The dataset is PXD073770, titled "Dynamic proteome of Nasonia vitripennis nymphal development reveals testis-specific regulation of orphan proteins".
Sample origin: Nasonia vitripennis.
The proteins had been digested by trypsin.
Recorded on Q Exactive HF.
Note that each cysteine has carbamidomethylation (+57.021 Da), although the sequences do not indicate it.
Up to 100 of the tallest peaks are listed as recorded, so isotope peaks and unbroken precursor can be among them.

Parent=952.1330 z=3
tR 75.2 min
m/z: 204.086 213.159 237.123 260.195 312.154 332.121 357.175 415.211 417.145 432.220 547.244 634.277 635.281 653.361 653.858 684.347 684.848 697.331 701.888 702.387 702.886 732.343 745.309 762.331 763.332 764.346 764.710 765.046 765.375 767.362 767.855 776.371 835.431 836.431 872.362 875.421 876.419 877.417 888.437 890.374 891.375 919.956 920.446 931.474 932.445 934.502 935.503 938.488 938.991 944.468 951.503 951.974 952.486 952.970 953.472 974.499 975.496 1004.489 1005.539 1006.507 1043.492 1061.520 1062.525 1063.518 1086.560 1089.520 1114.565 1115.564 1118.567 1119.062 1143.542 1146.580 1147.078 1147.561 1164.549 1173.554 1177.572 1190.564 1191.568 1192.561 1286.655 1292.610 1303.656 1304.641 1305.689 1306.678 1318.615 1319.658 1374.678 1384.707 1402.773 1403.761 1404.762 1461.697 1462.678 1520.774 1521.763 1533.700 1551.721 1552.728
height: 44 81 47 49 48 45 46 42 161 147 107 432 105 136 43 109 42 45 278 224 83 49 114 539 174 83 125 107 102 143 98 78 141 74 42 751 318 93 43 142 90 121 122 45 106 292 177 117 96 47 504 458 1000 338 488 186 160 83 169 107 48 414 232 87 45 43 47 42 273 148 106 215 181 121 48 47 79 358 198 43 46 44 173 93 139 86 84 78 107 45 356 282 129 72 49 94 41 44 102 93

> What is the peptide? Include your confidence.
VLHVEQEVAGDDTSALESVLQSDQER
Certainty: 0.99
Competing matches: none in contention

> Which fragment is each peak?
{"213.159": "b2", "357.175": "internal VEQ", "432.220": "y3", "547.244": "y4", "634.277": "y5", "635.281": "y5 M+1", "697.331": "b13²⁺", "732.343": "b14-NH3²⁺", "745.309": "y6-NH3", "762.331": "y6", "763.332": "y6 M+1", "767.362": "b15-H2O²⁺", "776.371": "b15²⁺", "835.431": "b7", "836.431": "b7 M+1", "875.421": "y7", "876.419": "y7 M+1", "877.417": "y7 M+2", "888.437": "b17-H2O²⁺", "932.445": "b18-NH3²⁺", "934.502": "b8", "935.503": "b8 M+1", "974.499": "y8", "975.496": "y8 M+1", "1005.539": "b9", "1043.492": "y9-H2O", "1061.520": "y9", "1062.525": "y9 M+1", "1173.554": "y10-NH3", "1177.572": "b11", "1190.564": "y10", "1191.568": "y10 M+1", "1192.561": "y10 M+2", "1292.610": "b12", "1303.656": "y11", "1374.678": "y12", "1461.697": "y13", "1462.678": "b14-H2O", "1533.700": "b15-H2O", "1551.721": "b15", "1552.728": "b15 M+1"}

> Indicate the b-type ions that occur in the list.
b2, b7, b8, b9, b11, b12, b13 and b15.

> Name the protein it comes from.
ABC transporter domain-containing protein (100122015, A0A7M7LMD1), residues 243 to 268.

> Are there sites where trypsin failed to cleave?
Zero.

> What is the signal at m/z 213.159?
m/z 213.159, ion b2, the first 2 residues (VL), charge 1+.